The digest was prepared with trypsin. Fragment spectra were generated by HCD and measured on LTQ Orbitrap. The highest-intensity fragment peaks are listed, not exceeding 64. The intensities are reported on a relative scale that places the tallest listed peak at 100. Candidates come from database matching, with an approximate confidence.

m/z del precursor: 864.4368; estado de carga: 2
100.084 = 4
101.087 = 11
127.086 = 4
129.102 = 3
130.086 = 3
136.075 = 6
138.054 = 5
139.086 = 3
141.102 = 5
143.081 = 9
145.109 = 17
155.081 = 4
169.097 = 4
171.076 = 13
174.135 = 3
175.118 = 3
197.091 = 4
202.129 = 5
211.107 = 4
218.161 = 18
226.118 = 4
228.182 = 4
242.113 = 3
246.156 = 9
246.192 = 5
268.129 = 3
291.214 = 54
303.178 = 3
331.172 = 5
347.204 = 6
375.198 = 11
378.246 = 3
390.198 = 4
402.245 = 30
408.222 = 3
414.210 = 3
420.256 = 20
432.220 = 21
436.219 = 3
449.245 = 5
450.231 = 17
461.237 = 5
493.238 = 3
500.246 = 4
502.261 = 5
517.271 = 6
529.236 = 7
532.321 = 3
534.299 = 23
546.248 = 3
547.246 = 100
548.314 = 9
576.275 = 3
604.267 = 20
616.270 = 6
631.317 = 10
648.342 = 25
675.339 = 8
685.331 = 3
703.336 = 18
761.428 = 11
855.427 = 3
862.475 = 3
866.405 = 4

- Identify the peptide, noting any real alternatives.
  1. [iTRAQ4plex]-TEGDGVYTLNNEK[iTRAQ4plex]: 99%

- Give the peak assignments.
  547.246 → b4
291.214 → y1
402.245 → y2-H2O
648.342 → y4
534.299 → y3
432.220 → b3
420.256 → y2
604.267 → b5
703.336 → b6
218.161 → a1
145.109 → intact tag
375.198 → b2
761.428 → y5
631.317 → y4-NH3
246.156 → b1
675.339 → a6
529.236 → b4-H2O
136.075 → immonium Y
347.204 → a2
517.271 → y3-NH3
866.405 → b7
862.475 → y6
855.427 → precursor-H2O(2+)
414.210 → b3-H2O
576.275 → a5
685.331 → b6-H2O

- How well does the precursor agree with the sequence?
  The error is -1.6 ppm relative to the theoretical m/z of 864.4381.

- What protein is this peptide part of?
  Haptoglobin (HP, P00738), residues 119 to 131.

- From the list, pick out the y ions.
  y1, y2, y3, y4, y5 and y6.